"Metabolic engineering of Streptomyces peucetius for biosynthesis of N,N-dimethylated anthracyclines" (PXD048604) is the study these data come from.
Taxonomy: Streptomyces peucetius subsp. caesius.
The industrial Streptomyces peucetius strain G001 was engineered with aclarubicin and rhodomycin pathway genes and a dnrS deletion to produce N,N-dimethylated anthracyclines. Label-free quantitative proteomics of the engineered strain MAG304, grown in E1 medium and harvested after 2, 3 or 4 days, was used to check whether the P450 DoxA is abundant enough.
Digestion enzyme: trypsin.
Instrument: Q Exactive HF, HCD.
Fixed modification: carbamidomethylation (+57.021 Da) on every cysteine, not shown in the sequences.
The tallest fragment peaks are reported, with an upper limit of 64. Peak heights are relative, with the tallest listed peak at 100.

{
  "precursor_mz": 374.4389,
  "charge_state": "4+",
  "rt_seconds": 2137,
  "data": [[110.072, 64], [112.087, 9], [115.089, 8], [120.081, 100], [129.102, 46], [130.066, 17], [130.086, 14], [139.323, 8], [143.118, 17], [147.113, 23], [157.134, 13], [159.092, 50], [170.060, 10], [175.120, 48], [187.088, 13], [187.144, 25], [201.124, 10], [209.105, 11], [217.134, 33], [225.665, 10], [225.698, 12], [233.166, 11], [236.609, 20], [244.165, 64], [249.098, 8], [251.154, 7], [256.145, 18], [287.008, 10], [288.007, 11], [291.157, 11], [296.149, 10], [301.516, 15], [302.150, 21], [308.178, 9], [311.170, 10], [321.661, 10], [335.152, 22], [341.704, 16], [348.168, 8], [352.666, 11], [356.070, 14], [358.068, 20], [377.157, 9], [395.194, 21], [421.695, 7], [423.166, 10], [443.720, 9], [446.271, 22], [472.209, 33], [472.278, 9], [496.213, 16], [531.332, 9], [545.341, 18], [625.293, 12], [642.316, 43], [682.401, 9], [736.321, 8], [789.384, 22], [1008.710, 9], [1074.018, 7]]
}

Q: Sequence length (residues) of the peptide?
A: Residue count: 13.

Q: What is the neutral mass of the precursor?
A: The m/z less the proton mass (1.00728), all multiplied by 4, is 1493.726 Da.

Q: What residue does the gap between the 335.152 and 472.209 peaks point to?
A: The residue matching the gap of 137.057 is histidine (H), residue mass 137.059.

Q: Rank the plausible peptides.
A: TEHAGLPFGIHCR (0.99)

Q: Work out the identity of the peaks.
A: imm(H) at 110.072; imm(R-NH3) at 112.087; imm(F) at 120.081; y1 at 175.120; y3++ at 236.609; y7+++ at 296.149; int(PFG) at 302.150; y5++ at 321.661; y2 at 335.152; y6++ at 395.194; y7++ at 443.720; y3 at 472.209; b5 at 496.213; y5-NH3 at 625.293; y5 at 642.316; y6 at 789.384

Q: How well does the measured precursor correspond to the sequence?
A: Against the calculated m/z of 374.4372, the error is +4.5 ppm.